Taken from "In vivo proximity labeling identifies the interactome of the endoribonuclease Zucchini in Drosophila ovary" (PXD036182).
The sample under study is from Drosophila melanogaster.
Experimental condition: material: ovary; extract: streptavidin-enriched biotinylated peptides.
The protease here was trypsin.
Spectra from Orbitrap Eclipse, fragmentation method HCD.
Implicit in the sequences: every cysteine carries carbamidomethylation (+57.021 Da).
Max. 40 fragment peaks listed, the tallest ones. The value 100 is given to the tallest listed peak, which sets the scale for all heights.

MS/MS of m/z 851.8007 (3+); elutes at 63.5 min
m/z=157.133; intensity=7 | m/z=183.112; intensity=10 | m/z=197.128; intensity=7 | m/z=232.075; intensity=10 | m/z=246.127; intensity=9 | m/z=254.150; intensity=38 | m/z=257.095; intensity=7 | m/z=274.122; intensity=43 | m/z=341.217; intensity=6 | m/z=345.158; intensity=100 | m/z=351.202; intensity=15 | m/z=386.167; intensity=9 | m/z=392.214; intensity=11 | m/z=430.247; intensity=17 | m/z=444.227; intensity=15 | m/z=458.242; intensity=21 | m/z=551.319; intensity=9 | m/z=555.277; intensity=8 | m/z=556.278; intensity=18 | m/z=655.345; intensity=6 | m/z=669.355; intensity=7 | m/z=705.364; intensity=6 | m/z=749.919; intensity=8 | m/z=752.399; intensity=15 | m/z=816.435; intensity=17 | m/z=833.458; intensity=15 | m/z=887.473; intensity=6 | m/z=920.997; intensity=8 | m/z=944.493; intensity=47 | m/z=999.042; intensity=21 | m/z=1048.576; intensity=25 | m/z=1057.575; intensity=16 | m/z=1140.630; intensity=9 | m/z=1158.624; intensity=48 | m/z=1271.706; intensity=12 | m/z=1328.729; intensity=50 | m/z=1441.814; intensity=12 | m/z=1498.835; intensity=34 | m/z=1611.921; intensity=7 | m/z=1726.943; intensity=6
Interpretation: LCAIVGVNDLGLGITIGAHQSIGFK (confidence 99%)
Modifications: only the fixed ones; Formula: C114H189N31O33S; Theoretical neutral mass: 2552.3785 Da; Precursor error: +0.7 ppm; Bond coverage: 18 of 24; Stretches of unproven order: L1-C2, G6-V7, H19-Q20, S21-I22, G23-K25
Peak identities: 345.158 (b3), 1328.729 (y13), 1158.624 (y11), 944.493 (y9), 274.122 (b2), 1498.835 (y15), 1048.576 (y21^2), 458.242 (b4), 999.042 (y20^2), 816.435 (y7), 430.247 (a4), 1057.575 (y10), 444.227 (internal CAIV), 351.202 (y3), 1271.706 (y12), 1441.814 (y14), 232.075 (internal CA), 551.319 (y5), 1140.630 (y23^2), 386.167 (internal GVND), 246.127 (a2), 749.919 (y15^2), 920.997 (y18^2), 1611.921 (y16), 1726.943 (y17), 887.473 (y8), 341.217 (internal AIVG)